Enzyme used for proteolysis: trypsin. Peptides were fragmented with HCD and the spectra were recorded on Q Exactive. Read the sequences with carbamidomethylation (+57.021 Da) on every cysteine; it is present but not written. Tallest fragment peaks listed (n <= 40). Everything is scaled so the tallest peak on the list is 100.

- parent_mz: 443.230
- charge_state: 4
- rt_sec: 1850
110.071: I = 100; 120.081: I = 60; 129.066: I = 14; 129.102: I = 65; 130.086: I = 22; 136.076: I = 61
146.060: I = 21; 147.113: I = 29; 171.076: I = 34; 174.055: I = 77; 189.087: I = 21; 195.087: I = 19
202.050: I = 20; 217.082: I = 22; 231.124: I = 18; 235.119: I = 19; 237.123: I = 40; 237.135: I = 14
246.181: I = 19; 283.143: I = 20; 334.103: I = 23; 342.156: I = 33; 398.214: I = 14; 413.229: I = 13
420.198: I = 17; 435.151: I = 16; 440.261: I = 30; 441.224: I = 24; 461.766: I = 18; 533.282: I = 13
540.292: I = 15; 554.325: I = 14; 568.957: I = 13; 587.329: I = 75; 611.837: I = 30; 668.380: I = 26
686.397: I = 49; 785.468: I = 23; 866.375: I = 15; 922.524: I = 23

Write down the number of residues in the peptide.
The peptide has 15 residues.

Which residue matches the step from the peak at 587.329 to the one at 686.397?
The spacing of 99.068 matches valine (V), whose residue mass is 99.068.

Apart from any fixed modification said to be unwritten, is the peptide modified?
Yes, report dioxidation on W3.

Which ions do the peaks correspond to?
y1 at 147.113, y2 at 246.181, y4 at 440.261, y5 at 587.329, y6 at 686.397, y7 at 785.468, y8 at 922.524, y8(2+) at 461.766, y10(2+) at 554.325, y11(2+) at 611.837, y12(2+) at 668.380, b2 at 217.082, b3 at 435.151, y1-H2O at 129.102, y1-NH3 at 130.086, a2 at 189.087, GH internal at 195.087, HV internal at 237.135, DW(+31.99) internal at 334.103, FGH internal at 342.156, VFGH internal at 441.224, Imm-H at 110.071, Imm-F at 120.081

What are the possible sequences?
1) TDW(+31.99)LDGKHVVFGHVK [probable]

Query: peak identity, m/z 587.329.
m/z 587.329 = y5; the last 5 residues (FGHVK), charge 1+.

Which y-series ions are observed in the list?
y1, y2, y4, y5, y6, y7, y8, y10, y11 and y12.

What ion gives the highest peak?
The peak at m/z 110.071 is assigned to Imm-H, which represents the immonium ion of histidine.

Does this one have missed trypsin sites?
n = 1; after K7.